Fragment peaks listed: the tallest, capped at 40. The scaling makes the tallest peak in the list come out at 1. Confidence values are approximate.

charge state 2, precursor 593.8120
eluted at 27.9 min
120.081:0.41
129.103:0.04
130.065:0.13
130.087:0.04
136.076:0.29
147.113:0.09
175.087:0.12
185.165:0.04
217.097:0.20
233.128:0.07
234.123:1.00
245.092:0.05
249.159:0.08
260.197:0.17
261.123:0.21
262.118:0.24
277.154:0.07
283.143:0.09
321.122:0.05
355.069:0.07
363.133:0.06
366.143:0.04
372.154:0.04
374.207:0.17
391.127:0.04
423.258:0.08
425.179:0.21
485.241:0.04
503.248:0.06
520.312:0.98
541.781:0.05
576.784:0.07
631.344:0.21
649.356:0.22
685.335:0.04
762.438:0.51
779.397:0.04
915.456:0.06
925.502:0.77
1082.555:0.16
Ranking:
  NFYLEPYLK - 99%
Modified residues: none | Molecular formula: C59H83N11O15 | Intensity explained: 81% | Bonds covered: 7 of 8 | Protein match: Cytochrome b-c1 complex subunit 7 (UQCRB, P14927) | Residues the ladder does not order: N1-F2
Labelled peaks:
ion	m/z
y1	147.113
y2	260.197
y3	423.258
y4	520.312
y5	649.356
y6	762.438
y7	925.502
b2	262.118
b3	425.179
y1-H2O	129.103
y1-NH3	130.087
y5-H2O	631.344
b2-NH3	245.092
a2	234.123
int. PY-CO	233.128
int. YL-CO	249.159
int. PY	261.123
int. YL	277.154
int. PYL	374.207
int. YLEP	503.248
immonium F	120.081
immonium Y	136.076

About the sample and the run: Species sampled: Homo sapiens. Recorded for this sample: run type: fraction series; strain: HEK293; material: cells; fraction: 13. How were the ions fragmented? By HCD.